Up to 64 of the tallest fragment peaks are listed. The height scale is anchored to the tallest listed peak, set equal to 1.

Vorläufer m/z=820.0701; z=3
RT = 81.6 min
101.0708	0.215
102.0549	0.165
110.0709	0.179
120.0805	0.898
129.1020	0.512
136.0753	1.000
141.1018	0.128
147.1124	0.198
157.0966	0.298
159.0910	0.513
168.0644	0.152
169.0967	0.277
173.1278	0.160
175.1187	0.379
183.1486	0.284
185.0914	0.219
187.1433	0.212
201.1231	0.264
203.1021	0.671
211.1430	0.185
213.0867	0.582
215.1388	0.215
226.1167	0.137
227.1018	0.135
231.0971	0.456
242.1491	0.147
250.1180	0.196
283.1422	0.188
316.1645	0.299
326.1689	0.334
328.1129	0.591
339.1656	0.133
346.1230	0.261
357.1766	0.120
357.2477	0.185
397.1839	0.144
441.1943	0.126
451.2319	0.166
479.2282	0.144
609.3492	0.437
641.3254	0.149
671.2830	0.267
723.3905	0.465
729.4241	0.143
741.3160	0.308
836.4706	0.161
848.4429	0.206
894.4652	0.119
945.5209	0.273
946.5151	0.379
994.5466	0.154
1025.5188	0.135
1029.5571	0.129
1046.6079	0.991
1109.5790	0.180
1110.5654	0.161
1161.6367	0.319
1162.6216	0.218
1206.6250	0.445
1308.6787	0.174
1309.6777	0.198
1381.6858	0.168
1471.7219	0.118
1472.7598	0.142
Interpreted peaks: -
Call: no reliable match
Neutral mass: 2457.188 Da

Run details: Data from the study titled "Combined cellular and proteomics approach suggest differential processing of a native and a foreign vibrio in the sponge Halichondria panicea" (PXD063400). Sponge cells dissociated in Ca/Mg-free seawater with EDTA, lysed in urea/Triton buffer, SP3 clean-up, reduction/alkylation, trypsin/Lys-C digestion, C18 tip desalting; label-free LC-MS/MS on Q Exactive Plus, data-dependent acquisition. Sample conditions: organism: Halichondria panicea; material: dissociated sponge cells. The protease used was trypsin. The spectra come from Q Exactive Plus, and fragmentation was by HCD.